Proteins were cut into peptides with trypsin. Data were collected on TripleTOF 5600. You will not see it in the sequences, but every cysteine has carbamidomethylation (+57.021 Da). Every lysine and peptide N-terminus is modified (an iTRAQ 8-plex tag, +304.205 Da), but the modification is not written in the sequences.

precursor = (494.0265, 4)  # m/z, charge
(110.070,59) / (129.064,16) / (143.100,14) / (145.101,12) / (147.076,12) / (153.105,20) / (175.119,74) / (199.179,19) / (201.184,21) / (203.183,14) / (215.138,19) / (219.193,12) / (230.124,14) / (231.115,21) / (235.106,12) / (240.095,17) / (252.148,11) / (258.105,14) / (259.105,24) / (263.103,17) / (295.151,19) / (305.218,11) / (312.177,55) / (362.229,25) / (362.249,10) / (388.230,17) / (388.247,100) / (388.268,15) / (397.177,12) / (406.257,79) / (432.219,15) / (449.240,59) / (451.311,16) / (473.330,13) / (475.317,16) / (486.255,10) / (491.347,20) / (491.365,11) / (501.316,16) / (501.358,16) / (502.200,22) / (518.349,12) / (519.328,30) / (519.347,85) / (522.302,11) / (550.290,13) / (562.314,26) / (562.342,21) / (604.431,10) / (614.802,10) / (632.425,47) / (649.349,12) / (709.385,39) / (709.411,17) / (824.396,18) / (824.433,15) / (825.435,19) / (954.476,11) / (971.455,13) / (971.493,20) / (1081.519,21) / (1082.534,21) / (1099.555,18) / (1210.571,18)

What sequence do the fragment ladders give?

The neutral mass calculated from the precursor m/z 494.0265 and charge 4+ is 1972.077 Da.

y ions, from the C-terminus, starting at water plus a proton (19.018):
y1 175.119: +156.101 = R
y2 312.177: +137.058 = H
y3 449.240: +137.063 = H
y4 562.314: +113.074 = L/I
y5 709.385: +147.071 = F
y7 971.493: +262.108 = a gap that may be D + F (this step gives no order)
y8 1099.555: +128.062 = Q
From the last y ion to the whole peptide (MH+): 873.53 = a gap (residues unknown)

Here is the b series, read from the N-terminus and starting from a proton (1.007):
b1 406.257: +405.250 = T with the terminal +304.21
b2 519.347: +113.090 = L/I
b3 632.425: +113.078 = L/I

Given the precursor mass, the b ion at 632.425 and the y ion at 1099.555 break bonds that are 242.11 apart: a gap that may be E + L/I, or N + Q (this step gives no order)

Result: TLL[242.11 Da]Q[262.108 Da]FLHHR, incomplete where a mass is shown. Read L as L or I.

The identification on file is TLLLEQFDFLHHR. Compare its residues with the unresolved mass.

242.11: LE, 242.127 by calculation
262.108: FD, 262.095 by calculation
Calculated mass 1972.084 Da; observed 1972.077 Da.

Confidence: probable
Runners-up: TLLIEQFDFLHHR, outside chance
Fragment ions (top candidate): 175.119 y1, 312.177 y2, 449.240 y3, 562.314 y4, 709.385 y5, 971.493 y7, 486.255 y7(2+), 1099.555 y8, 614.802 y9(2+), 406.257 b1, 519.347 b2, 632.425 b3, 295.151 y2-NH3, 432.219 y3-NH3, 954.476 y7-NH3, 1081.519 y8-H2O, 1082.534 y8-NH3, 1210.571 y9-H2O, 491.347 a2, 604.431 a3, 263.103 internal FD, 110.070 H immonium